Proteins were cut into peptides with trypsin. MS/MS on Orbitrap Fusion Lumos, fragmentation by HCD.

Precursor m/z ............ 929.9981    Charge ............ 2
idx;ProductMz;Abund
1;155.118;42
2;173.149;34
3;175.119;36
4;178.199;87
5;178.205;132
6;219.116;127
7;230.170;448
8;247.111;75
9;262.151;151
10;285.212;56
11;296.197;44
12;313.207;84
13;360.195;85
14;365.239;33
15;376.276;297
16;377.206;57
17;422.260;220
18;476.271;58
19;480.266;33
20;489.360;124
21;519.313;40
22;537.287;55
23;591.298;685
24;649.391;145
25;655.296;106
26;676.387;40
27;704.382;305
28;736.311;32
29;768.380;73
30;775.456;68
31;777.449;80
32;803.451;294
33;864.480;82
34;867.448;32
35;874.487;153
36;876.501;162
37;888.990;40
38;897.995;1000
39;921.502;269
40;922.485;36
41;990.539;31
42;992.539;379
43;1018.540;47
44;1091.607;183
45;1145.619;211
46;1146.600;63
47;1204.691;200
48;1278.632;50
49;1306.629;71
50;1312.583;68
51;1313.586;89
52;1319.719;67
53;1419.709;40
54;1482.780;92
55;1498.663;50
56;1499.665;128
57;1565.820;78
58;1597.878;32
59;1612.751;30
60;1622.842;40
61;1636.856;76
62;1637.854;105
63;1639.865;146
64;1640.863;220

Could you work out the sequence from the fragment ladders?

The 2+ precursor ion, m/z 929.9981, has neutral mass 1857.982 Da.

Here is the y series, read from the C-terminus and starting from water plus a proton (19.018):
y1 376.276: +357.258 = K(+229.16)
y2 489.360: +113.084 = L/I
y3 649.391: +160.031 = C(+57.02)
y4 777.449: +128.058 = Q
y5 864.480: +87.031 = S
y6 921.502: +57.022 = G
y7 992.539: +71.037 = A
y8 1091.607: +99.068 = V
y9 1204.691: +113.084 = L/I
y10 1319.719: +115.028 = D
y11 1482.780: +163.061 = Y
Last y ion to whole peptide (MH+): 376.21 = M(+15.99) with the terminal +229.16

b series, N-terminal end first, starting from the mass of a proton (1.007):
b1 377.206: +376.199 = M(+15.99) with the terminal +229.16
b3 655.296: +278.090 = a gap that fits D + Y, or F + M, or M + M(+15.99) (order open)
b4 768.380: +113.084 = L/I
b5 867.448: +99.068 = V

The peptide that matches is [TMT6plex]-M[Oxidation]YDLVAGSQC[Carbamidomethyl]LK[TMT6plex], with a calculated mass of 1857.973 Da. These steps cannot tell L from I.

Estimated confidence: 0.99
Marked peaks: 897.995 -> precursor-64(2+); 591.298 -> b3-64; 230.170 -> cleaved tag; 992.539 -> y7; 704.382 -> b4-64; 376.276 -> y1; 803.451 -> b5-64; 921.502 -> y6; 1204.691 -> y9; 1091.607 -> y8; 874.487 -> b6-64; 649.391 -> y3; 489.360 -> y2; 655.296 -> b3; 1482.780 -> y11; 864.480 -> y5; 777.449 -> y4; 768.380 -> b4; 1306.629 -> b10-64; 1319.719 -> y10; 1146.600 -> b9-64; 476.271 -> b2-64; 377.206 -> b1; 1018.540 -> b8-64; 1419.709 -> b11-64; 867.448 -> b5